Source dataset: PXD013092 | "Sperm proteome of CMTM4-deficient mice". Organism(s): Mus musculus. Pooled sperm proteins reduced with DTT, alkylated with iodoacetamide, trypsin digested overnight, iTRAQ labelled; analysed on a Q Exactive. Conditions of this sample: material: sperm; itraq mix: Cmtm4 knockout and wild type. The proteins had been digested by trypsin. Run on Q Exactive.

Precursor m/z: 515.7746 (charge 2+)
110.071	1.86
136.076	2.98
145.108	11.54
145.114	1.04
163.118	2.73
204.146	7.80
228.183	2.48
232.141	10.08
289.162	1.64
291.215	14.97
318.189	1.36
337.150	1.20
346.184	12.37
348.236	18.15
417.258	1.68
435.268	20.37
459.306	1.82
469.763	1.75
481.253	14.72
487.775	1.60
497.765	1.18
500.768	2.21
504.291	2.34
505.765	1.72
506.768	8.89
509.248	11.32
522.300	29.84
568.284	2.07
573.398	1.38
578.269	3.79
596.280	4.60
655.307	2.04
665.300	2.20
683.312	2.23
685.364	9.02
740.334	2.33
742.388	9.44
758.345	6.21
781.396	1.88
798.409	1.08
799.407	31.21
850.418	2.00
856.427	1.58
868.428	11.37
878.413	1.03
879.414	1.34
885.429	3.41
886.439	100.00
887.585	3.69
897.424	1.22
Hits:
1) (+144.10)-SGGYSSGK(+144.10) [0.99]
Calculated monoisotopic mass: 1029.5335 Da
Error: +1.2 ppm
Share of listed intensity explained: 60%
Source protein: Protein disulfide-isomerase A6 (Pdia6, Q922R8)
Protein positions: 143-150
Neutral mass: 1029.535 Da
Marked peaks: {"136.076": "Imm-Y", "145.108": "tag ion", "204.146": "a1", "232.141": "b1", "289.162": "b2", "291.215": "y1", "318.189": "a3", "346.184": "b3", "348.236": "y2", "417.258": "y3-18", "435.268": "y3", "481.253": "a4", "504.291": "y4-18", "506.768": "precursor-18^2+", "509.248": "b4", "522.300": "y4", "568.284": "a5", "578.269": "b5-18", "596.280": "b5", "665.300": "b6-18", "683.312": "b6", "685.364": "y5", "740.334": "b7", "742.388": "y6", "781.396": "y7-18", "799.407": "y7"}